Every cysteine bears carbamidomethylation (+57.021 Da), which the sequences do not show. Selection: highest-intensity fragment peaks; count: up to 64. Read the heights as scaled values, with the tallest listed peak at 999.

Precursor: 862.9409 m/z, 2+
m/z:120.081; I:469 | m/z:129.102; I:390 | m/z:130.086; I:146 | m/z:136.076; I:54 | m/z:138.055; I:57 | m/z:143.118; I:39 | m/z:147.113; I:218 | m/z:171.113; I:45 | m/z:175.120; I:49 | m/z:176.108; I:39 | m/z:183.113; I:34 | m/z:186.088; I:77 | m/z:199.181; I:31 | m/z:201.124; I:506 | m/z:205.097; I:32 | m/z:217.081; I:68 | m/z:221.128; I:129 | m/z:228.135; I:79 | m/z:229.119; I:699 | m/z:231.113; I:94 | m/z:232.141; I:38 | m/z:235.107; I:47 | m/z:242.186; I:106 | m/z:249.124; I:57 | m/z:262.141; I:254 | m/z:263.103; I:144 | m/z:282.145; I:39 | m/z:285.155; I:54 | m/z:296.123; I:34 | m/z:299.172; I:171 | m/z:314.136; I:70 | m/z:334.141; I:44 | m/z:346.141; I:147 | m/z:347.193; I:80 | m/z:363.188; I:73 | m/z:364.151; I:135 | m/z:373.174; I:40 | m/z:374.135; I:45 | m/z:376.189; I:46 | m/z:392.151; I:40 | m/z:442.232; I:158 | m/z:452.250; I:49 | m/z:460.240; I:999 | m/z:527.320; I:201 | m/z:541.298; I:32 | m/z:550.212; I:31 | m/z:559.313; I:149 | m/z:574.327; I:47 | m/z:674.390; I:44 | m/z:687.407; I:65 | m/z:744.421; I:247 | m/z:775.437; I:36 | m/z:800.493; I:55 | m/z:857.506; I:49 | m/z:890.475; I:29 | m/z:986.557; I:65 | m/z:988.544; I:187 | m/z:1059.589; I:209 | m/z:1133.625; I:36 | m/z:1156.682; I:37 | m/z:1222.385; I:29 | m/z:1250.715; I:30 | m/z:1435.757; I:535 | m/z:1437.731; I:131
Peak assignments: {"y1 +K": 147.113, "y2 +D": 262.141, "y3 +T": 363.188, "y4 +P": 460.240, "y5 +V": 559.313, "y6 +K": 687.407, "y7 +L": 800.493, "y9 +GE": 986.557, "y10 +F": 1133.625, "b2 +VE": 229.119, "b3 +F": 376.189, "y1-H2O": 129.102, "y1-NH3": 130.086, "y4-H2O": 442.232, "y5-H2O": 541.298, "a2": 201.124, "internal FG": 205.097, "internal DT": 217.081, "internal TF-CO": 221.128, "internal TF-H2O": 231.113, "internal FD-CO": 235.107, "internal LK": 242.186, "internal TF": 249.124, "internal FD": 263.103, "internal PTD-H2O": 296.123, "internal PTD": 314.136, "internal FGE": 334.141, "internal FDT-H2O": 346.141, "internal FDT": 364.151, "imm F": 120.081}
Top hit: VEFDTFGELKVPTDK
Probability: 0.99
PTMs: none
Elemental formula: C79H121N17O26
Calculated mass: 1723.8669 Da
Error: +0.2 ppm
Intensity explained: 65%
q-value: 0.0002
Protein: Fumarate hydratase, mitochondrial (Fh, P97807)
Position in protein: 49-63
Precursor neutral mass: 1723.867 Da

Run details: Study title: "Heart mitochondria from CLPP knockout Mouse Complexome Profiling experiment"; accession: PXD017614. This one is from Mus musculus. Complexome profiling of heart mitochondria from wild type and CLPP knockout mice to examine complex I assembly intermediates. Native complexes were separated by BN-PAGE and lanes cut into 60 slices. Conditions of this sample: material: heart mitochondria; extract: digitonin, BN-PAGE gel slices. Proteolysis was carried out with trypsin. The spectra were recorded on Q Exactive. The peak lists were processed by MaxQuant, which moves fragments of known charge to their 1+ m/z.